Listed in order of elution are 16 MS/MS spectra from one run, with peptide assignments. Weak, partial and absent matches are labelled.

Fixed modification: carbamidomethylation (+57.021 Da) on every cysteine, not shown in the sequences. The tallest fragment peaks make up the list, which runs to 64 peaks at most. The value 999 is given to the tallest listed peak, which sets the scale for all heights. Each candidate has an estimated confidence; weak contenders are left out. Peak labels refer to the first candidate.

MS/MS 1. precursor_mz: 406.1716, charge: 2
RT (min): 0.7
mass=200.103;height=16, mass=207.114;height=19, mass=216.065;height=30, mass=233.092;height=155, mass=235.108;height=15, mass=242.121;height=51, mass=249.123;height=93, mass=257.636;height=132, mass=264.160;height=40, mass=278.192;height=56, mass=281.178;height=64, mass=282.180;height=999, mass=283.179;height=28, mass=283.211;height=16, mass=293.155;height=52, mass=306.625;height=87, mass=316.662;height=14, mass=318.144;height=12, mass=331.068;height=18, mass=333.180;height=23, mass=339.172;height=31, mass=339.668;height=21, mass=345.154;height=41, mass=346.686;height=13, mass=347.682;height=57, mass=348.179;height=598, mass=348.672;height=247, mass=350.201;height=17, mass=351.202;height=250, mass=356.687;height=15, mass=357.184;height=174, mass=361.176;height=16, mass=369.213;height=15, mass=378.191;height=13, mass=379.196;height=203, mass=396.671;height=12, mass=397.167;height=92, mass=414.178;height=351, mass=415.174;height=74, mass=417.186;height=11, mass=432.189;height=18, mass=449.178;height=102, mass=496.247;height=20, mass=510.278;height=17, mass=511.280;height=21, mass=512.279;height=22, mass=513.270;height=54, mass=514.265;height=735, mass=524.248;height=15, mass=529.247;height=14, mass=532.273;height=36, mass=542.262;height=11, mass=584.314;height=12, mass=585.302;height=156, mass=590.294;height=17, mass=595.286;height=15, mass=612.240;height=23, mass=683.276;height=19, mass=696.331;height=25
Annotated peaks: -
Peptide call: no reliable match

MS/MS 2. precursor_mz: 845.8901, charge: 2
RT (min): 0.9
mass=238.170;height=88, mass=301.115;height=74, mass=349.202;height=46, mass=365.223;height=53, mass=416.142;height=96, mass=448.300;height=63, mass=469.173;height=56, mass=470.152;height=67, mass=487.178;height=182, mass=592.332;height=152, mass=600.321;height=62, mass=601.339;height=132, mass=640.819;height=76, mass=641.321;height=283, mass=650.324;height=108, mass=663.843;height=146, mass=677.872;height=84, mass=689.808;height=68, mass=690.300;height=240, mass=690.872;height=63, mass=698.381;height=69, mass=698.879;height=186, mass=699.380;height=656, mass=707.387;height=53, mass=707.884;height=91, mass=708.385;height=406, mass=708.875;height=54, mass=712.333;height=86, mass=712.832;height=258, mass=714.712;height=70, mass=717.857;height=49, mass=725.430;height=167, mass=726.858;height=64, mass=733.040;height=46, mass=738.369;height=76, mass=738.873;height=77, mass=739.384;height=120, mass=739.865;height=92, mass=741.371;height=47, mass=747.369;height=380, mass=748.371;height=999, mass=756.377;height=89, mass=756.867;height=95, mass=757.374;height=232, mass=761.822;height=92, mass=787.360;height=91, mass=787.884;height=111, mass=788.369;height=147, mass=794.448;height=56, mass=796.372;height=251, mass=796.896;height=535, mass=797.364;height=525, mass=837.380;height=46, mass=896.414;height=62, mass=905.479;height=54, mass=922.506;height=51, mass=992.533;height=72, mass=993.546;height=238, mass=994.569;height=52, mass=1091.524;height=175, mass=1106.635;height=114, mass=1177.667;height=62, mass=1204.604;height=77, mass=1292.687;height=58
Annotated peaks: -
Peptide call: no peptide assigned

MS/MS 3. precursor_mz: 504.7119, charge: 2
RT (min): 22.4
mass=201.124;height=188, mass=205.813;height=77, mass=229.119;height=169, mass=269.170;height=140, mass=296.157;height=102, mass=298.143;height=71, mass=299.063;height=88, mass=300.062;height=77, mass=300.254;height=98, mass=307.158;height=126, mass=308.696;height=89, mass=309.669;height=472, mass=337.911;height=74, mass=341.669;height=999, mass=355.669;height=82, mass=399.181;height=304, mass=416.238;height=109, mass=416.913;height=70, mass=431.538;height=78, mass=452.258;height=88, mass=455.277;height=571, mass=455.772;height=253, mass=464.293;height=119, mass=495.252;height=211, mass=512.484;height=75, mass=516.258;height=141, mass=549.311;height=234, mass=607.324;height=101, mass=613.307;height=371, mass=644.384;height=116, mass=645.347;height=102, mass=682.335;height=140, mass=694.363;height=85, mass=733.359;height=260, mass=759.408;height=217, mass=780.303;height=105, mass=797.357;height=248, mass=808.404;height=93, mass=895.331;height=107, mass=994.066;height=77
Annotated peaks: -
Peptide call: none found

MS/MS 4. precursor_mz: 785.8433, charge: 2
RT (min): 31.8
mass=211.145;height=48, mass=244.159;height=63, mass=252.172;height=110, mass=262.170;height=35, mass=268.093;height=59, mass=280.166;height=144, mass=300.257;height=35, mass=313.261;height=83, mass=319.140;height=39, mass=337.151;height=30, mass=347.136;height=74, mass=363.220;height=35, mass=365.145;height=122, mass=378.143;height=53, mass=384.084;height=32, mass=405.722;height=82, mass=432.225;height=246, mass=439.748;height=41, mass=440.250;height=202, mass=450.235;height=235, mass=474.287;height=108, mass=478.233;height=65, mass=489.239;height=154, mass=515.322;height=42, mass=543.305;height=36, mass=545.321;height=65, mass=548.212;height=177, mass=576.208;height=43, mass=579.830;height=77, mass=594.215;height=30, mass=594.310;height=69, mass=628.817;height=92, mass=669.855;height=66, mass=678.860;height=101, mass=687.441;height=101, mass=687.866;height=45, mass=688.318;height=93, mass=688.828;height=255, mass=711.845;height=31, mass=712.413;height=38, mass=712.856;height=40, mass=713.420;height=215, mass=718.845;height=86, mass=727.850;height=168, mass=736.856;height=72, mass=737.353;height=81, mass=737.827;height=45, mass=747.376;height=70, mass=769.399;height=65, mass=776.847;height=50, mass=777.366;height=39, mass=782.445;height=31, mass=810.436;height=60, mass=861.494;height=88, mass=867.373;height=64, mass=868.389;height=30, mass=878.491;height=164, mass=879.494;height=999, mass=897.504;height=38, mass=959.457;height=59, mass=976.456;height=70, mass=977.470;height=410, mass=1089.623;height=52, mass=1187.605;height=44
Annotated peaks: -
Peptide call: unidentified

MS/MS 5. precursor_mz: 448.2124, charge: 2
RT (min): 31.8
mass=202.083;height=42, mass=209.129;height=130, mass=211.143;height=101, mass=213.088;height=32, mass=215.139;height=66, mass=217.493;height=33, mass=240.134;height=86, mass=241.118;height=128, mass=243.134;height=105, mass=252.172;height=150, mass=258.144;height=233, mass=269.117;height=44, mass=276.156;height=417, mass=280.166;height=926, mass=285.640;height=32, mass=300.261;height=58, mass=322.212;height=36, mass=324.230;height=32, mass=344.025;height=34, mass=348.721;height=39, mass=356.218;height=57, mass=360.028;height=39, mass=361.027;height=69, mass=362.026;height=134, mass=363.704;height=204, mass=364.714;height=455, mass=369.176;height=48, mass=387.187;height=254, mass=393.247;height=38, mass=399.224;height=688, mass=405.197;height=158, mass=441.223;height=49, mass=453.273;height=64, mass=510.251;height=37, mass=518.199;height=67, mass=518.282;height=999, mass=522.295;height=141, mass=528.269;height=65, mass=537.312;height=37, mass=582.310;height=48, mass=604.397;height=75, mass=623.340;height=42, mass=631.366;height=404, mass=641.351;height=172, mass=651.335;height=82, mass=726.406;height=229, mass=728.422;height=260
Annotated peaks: y2 +EK at 276.156 | y3 +E at 405.197 | y4 +L at 518.282 | y5 +I at 631.366 | y6 +P at 728.422 | y6 2+ at 364.714 | y2-H2O at 258.144 | y3-H2O at 387.187 | b3-H3PO4 at 280.166 | b4-H3PO4 at 393.247 | b5-H3PO4 at 522.295 | b6-H3PO4 at 651.335 | prec-H3PO4 2+ at 399.224 | int. PI at 211.143 | int. LE-CO at 215.139 | int. LE at 243.134 | int. PIL at 324.230 | int. ILE at 356.218 | int. PILE at 453.273 | int. PILEE at 582.310
Peptide call: S[+79.9663]PILEEK, probability 0.99

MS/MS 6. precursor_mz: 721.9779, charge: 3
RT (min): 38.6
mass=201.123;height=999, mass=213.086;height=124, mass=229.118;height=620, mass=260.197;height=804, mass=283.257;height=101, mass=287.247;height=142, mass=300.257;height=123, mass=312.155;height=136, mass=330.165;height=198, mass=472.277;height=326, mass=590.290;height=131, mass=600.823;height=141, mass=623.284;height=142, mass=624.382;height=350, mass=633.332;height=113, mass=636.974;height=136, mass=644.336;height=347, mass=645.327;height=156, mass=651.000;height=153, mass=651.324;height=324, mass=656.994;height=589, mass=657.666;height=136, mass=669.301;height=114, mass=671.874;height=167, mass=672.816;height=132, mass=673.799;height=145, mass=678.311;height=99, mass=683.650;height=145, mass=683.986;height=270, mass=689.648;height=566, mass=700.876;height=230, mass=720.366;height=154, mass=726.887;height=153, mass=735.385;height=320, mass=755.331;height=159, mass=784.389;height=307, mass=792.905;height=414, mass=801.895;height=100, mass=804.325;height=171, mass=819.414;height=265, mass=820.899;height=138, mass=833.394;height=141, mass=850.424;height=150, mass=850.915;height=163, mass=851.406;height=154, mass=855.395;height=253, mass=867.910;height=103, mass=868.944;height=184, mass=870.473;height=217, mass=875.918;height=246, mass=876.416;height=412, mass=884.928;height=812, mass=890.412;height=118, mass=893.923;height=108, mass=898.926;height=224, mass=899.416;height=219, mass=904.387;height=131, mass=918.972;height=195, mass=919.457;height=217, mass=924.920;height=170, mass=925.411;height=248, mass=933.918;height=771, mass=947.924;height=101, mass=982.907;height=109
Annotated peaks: y2 +LK at 260.197 | y4 +PD at 472.277 | y11 2+ at 600.823 | y12 2+ +S at 644.336 | y13 2+ +L at 700.876 | y14 2+ +S[+79.9663] at 784.389 | y16 2+ +DN at 898.926 | b2 +TV at 201.123 | y14-H3PO4 2+ at 735.385 | y16-NH3 2+ at 890.412
Peptide call: TVS[+79.9663]DNS[+79.9663]LSNSRGEGKPDLK, probability 0.60 / T[+79.9663]VSDNS[+79.9663]LSNSRGEGKPDLK, probability 0.05 / another sequence or form, probability 0.35

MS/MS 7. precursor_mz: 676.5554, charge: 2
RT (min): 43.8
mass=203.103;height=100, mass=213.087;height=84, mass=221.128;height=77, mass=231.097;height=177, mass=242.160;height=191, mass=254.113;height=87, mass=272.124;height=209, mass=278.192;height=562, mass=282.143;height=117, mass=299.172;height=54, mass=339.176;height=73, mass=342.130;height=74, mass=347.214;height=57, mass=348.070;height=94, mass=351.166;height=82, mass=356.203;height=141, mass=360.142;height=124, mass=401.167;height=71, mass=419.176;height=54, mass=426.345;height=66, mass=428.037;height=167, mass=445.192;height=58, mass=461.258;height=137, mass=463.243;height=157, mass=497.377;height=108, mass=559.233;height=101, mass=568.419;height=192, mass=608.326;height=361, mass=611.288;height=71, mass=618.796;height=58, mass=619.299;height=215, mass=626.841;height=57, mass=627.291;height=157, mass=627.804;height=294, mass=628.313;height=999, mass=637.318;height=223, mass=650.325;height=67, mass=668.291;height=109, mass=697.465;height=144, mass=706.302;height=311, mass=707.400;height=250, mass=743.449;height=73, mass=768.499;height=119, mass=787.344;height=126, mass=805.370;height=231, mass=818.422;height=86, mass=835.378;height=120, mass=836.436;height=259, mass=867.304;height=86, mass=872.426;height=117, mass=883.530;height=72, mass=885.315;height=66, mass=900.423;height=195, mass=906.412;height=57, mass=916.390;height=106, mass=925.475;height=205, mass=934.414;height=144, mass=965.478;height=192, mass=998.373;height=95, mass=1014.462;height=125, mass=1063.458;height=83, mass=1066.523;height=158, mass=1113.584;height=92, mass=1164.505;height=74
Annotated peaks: -
Peptide call: no peptide assigned

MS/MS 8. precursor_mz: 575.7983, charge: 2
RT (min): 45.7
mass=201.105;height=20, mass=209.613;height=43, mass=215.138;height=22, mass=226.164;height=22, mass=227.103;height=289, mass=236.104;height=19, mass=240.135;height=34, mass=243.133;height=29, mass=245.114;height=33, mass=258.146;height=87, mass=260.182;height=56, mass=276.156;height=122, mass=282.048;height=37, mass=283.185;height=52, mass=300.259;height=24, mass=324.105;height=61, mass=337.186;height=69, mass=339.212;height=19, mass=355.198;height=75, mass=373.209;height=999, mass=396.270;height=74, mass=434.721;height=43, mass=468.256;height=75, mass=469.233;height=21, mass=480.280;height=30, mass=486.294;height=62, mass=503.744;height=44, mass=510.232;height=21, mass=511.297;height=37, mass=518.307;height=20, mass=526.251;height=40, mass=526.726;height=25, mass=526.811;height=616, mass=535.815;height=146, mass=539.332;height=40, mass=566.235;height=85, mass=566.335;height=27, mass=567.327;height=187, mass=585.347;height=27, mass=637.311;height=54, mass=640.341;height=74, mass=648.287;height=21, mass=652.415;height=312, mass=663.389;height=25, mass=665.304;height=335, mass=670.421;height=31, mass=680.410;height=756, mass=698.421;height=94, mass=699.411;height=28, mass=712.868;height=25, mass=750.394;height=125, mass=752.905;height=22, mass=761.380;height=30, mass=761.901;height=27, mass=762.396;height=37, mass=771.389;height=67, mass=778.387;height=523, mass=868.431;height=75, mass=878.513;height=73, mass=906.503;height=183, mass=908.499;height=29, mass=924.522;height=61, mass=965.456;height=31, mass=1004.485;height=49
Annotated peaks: y2 +EK at 276.156 | y3 +P at 373.209 | y4 +I at 486.294 | b2 +RS[+79.9663] at 324.105 | b4 +LE at 566.235 | b5 +V at 665.304 | b6 +I at 778.387 | b8 +PE at 1004.485 | y2-H2O at 258.146 | y3-H2O at 355.198 | b3-H3PO4 at 339.212 | b4-H3PO4 at 468.256 | b5-H3PO4 at 567.327 | b6-H3PO4 at 680.410 | b8-H3PO4 at 906.503 | a5 at 637.311 | a6 at 750.394 | prec-H3PO4 2+ at 526.811 | int. LE-CO at 215.138 | int. PE at 227.103 | int. LE at 243.133
Peptide call: RS[+79.9663]LEVIPEK, probability 0.98

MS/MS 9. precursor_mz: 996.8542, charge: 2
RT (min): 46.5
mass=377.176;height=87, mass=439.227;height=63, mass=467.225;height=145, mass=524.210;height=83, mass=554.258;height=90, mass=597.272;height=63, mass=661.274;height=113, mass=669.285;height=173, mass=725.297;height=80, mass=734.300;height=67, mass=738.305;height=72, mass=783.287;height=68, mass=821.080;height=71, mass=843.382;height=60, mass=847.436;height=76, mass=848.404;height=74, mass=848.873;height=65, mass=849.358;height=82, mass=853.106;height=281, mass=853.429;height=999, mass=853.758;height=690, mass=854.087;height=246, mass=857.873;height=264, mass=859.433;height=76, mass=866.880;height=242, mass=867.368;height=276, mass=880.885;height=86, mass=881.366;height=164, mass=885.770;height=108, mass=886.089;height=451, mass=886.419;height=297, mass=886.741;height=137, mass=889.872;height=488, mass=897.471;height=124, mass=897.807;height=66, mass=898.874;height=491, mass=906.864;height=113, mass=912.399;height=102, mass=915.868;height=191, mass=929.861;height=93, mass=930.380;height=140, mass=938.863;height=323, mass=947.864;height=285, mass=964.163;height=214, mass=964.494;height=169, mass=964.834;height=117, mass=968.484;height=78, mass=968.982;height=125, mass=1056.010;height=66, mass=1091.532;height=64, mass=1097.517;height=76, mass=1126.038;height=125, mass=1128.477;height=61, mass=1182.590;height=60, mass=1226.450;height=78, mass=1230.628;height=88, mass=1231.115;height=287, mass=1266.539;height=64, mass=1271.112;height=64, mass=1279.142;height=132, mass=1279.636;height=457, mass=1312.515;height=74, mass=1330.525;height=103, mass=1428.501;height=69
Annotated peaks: y3 +SDR at 377.176 | y4 +M[+15.9949] at 524.210 | y5 +H at 661.274 | b4 at 467.225 | b5 +S at 554.258 | b6 +D at 669.285 | y5-CH4SO at 597.272 | y7-H3PO4 at 843.382 | y10-H3PO4 at 1226.450 | y12-H3PO4 at 1428.501 | y13-H3PO4 2+ at 783.287 | b7-H2O at 738.305 | a4 at 439.227 | prec-H3PO4 2+ at 947.864
Peptide call: DLTHSDSES[+79.9663]S[+79.9663]LHM[+15.9949]SDR, probability 0.40 / DLTHSDS[+79.9663]ESS[+79.9663]LHM[+15.9949]SDR, probability 0.35 / DLTHSDS[+79.9663]ES[+79.9663]SLHM[+15.9949]SDR, probability 0.10

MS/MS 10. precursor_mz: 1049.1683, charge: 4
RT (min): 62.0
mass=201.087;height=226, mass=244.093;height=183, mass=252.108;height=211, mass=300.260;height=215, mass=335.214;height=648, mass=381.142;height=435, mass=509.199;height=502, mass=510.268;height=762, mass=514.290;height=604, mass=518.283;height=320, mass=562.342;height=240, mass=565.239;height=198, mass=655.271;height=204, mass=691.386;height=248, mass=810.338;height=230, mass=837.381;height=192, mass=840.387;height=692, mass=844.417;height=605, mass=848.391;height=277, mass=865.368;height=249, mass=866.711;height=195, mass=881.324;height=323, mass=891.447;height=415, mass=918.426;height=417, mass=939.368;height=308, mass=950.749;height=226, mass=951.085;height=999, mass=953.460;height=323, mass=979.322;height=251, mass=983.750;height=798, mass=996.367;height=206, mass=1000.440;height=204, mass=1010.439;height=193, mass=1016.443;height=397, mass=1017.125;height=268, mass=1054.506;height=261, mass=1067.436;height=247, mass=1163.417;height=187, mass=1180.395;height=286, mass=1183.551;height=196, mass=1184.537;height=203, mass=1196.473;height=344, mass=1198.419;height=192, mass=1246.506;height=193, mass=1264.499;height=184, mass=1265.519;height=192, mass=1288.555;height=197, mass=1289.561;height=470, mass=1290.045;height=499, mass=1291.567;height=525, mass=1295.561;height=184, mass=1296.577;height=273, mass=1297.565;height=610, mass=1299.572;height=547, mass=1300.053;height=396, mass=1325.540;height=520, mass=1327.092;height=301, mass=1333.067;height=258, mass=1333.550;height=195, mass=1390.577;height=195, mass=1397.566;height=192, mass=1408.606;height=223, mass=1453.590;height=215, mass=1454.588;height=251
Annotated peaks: y4 at 510.268 | y7 +SQD at 840.387 | y8 +I at 953.460 | y9 +T at 1054.506 | y10 +E at 1183.551 | y22 2+ at 1297.565 | y22 3+ at 865.368 | y23 2+ +A at 1333.067 | y24 2+ +E at 1397.566 | y22-H2O 2+ at 1288.555 | b6-H3PO4 at 655.271 | b8-NH3 at 979.322 | b10-H2O at 1180.395 | int. PESNH at 565.239
Peptide call: QAS[+79.9663]EQENEDSMAEAPESNHPEDQETM[+15.9949]ETISQDPEHK, probability 0.50 / QASEQENEDS[+79.9663]MAEAPESNHPEDQETM[+15.9949]ETISQDPEHK, probability 0.30 / QAS[+79.9663]EQENEDSM[+15.9949]AEAPESNHPEDQETMETISQDPEHK, probability 0.05

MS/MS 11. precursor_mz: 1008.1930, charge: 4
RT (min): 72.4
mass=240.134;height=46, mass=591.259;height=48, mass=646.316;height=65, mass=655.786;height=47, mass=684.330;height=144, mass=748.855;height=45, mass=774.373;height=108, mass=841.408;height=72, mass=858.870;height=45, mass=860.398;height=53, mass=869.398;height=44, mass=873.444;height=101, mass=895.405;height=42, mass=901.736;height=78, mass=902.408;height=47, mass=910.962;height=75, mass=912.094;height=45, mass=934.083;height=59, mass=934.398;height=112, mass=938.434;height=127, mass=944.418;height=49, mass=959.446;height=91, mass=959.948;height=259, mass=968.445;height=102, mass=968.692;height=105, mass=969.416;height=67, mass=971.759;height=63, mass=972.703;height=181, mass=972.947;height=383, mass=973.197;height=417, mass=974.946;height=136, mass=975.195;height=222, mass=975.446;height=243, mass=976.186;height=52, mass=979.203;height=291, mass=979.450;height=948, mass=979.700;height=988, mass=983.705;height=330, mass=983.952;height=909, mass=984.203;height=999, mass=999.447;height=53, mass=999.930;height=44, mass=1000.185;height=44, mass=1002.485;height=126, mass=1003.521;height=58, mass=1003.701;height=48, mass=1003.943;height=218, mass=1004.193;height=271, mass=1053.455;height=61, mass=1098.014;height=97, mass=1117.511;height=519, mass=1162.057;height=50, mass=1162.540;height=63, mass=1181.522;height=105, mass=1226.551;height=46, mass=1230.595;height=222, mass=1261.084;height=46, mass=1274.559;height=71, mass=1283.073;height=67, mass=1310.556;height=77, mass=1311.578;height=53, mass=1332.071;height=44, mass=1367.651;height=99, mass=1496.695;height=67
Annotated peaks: y5 at 646.316 | y6 +Q at 774.373 | y7 +V at 873.444 | y8 +E at 1002.485 | y9 +D at 1117.511 | y10 +I at 1230.595 | y11 +H at 1367.651 | y11 2+ at 684.330 | y12 +E at 1496.695 | y12 2+ at 748.855 | y18 2+ at 1098.014 | y19 2+ +K at 1162.057 | b8 at 938.434 | b11 +GAD at 1181.522 | b11 2+ at 591.259 | b12 +E at 1310.556 | b12 2+ at 655.786 | b23 2+ at 1332.071 | b25 3+ +HI at 971.759 | y21-H3PO4 2+ at 1261.084 | b2-H2O at 240.134 | b23-H3PO4 2+ at 1283.073 | prec-H3PO4 4+ at 983.705 | prec-H2O 4+ at 1003.701 | prec-NH3 4+ at 1003.943 | prec-H3PO4 4+ isotope at 983.952 | prec-H3PO4 4+ 2nd isotope at 984.203 | prec-NH3 4+ isotope at 1004.193
Peptide call: KELNSNHDGADETS[+79.9663]EKEQQEAIEHIDEVQNEIDR, probability 0.65 / KELNSNHDGADET[+79.9663]SEKEQQEAIEHIDEVQNEIDR, probability 0.25

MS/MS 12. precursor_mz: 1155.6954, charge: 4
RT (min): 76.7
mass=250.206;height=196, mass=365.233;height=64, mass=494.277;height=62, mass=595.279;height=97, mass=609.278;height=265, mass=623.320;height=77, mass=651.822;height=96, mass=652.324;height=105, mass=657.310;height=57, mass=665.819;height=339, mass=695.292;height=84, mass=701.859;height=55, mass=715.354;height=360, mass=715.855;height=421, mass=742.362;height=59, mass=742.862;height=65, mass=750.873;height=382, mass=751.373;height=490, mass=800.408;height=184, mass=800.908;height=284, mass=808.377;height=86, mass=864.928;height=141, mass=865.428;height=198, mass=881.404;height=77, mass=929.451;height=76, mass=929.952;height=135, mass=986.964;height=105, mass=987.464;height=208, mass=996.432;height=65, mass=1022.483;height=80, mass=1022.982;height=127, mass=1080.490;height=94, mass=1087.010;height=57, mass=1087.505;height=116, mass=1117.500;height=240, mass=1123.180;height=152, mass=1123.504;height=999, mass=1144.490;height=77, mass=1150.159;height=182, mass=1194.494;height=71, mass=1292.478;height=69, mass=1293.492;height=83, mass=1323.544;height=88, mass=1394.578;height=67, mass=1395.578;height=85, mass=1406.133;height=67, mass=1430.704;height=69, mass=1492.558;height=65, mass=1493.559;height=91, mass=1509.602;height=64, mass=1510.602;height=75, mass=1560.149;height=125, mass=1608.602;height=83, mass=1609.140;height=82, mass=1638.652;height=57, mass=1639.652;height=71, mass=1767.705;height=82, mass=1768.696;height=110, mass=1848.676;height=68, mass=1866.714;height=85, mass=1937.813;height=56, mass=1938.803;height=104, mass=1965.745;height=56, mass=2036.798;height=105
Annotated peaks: -
Peptide call: none found

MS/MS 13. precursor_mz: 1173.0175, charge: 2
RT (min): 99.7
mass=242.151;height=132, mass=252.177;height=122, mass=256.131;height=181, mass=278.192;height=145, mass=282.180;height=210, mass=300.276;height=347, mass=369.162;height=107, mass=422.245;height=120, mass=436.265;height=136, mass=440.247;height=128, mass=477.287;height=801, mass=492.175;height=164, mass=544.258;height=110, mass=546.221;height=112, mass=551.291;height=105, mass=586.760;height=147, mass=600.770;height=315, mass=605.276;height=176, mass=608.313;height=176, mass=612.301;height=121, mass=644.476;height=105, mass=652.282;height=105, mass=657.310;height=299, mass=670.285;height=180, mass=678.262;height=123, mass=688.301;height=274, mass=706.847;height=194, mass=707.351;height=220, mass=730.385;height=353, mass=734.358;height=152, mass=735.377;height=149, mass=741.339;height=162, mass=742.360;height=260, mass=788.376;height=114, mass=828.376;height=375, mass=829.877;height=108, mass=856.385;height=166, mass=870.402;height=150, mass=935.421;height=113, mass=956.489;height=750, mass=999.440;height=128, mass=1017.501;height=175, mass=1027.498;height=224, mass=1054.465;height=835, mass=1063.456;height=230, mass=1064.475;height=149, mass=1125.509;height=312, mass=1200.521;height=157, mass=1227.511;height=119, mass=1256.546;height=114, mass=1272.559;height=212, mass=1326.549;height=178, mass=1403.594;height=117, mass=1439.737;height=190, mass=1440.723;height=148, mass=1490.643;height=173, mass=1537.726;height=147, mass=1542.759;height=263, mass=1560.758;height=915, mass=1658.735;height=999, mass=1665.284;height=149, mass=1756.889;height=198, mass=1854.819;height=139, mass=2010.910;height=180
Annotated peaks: -
Peptide call: unidentified

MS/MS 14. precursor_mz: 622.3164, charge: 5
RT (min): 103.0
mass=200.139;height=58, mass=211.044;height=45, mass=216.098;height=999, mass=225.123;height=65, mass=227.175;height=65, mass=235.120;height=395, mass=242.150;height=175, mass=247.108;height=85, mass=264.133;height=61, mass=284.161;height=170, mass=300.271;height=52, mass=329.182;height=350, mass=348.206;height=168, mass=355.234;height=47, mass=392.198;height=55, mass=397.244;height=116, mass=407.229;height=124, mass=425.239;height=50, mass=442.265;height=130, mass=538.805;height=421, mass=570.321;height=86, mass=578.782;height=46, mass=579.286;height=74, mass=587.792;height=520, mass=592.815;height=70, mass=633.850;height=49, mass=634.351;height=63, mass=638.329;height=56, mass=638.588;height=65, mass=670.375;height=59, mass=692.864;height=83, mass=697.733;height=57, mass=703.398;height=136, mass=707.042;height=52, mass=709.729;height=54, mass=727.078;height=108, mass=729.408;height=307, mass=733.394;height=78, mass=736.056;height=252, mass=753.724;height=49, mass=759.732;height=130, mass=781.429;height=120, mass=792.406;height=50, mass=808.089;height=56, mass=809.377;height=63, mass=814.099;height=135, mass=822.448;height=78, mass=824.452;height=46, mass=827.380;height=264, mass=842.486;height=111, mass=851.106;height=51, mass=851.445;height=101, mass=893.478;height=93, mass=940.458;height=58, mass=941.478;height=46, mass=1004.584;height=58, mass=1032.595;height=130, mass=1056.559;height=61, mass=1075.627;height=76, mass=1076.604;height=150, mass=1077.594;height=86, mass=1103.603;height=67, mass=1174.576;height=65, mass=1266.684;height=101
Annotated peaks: y3 +PYK at 407.229 | y6 +PRS[+79.9663] at 827.380 | y7 +I at 940.458 | y9 +PH at 1174.576 | y9 2+ at 587.792 | y9 3+ at 392.198 | y11 2+ +PI at 692.864 | b2 +TN at 216.098 | b3 +I at 329.182 | b4 +L at 442.265 | b5 +Q at 570.321 | b6 +Y at 733.394 | y6-H3PO4 at 729.408 | y6-H2O at 809.377 | y7-H3PO4 at 842.486 | y9-H3PO4 at 1076.604 | y9-H3PO4 2+ at 538.805 | y9-H2O 2+ at 578.782 | y9-NH3 2+ at 579.286 | b4-NH3 at 425.239 | int. IL at 227.175 | int. PH at 235.120 | int. LQ at 242.150 | int. IPH at 348.206 | int. ILQ at 355.234
Peptide call: TNILQYASTRPPTLS[+79.9663]PIPHIPRS[+79.9663]PYK, probability 0.60 / TNILQYAS[+79.9663]TRPPTLSPIPHIPRS[+79.9663]PYK, probability 0.10 / TNILQYASTRPPT[+79.9663]LSPIPHIPRS[+79.9663]PYK, probability 0.10 / TNILQYAST[+79.9663]RPPTLSPIPHIPRS[+79.9663]PYK, probability 0.05

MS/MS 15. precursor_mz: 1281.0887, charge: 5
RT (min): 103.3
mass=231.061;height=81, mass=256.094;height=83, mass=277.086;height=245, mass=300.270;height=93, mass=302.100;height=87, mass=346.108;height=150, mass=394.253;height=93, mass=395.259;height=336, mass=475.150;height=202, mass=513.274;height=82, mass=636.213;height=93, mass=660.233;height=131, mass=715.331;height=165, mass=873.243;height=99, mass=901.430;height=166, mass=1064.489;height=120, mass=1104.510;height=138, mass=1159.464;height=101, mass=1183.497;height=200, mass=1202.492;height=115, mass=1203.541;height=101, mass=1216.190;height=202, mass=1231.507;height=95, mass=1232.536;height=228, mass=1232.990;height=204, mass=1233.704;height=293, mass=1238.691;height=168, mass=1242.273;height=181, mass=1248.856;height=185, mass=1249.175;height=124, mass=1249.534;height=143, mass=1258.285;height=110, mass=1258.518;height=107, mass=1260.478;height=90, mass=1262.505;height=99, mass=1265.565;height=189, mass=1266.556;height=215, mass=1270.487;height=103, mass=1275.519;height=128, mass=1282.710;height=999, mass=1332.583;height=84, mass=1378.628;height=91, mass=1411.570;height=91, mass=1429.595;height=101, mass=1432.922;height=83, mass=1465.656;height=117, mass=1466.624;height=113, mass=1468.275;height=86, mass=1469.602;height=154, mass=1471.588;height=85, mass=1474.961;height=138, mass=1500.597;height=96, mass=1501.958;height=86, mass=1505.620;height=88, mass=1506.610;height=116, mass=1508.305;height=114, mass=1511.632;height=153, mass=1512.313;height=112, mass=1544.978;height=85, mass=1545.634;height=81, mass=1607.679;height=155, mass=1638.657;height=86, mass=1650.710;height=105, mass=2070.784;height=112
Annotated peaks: -
Peptide call: unknown

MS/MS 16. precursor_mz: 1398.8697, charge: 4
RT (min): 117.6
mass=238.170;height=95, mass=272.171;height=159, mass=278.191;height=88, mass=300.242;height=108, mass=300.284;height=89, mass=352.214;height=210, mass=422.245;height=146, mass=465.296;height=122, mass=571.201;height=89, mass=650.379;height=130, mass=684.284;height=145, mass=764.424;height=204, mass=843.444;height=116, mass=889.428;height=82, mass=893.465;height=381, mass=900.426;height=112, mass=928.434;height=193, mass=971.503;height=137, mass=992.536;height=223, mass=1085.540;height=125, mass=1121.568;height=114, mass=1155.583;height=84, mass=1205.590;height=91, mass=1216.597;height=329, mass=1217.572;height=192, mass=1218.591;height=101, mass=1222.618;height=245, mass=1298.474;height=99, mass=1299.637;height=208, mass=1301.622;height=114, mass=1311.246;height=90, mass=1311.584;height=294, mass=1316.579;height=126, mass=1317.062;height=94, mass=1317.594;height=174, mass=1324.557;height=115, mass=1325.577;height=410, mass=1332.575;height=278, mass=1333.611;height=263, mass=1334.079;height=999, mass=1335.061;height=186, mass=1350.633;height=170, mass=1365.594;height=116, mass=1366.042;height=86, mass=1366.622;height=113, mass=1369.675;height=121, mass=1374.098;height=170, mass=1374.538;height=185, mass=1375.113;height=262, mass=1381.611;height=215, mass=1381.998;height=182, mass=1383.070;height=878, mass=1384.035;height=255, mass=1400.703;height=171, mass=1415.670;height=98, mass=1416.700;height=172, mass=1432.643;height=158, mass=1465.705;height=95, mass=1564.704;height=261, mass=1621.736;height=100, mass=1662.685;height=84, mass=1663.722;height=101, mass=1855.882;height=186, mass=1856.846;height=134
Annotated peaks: -
Peptide call: none found

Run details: Sample from Homo sapiens. Sample conditions: strain: Jurkat (CD22BBz CAR clone) co-incubated with NALM6; material: cells; time: 15 min co-incubation; extract: phosphopeptides (TiO2 and Fe-NTA enrichment); fraction: high pH fraction 5. The enzyme used for digestion was trypsin. Fragmentation by HCD; spectra measured on Q Exactive HF-X.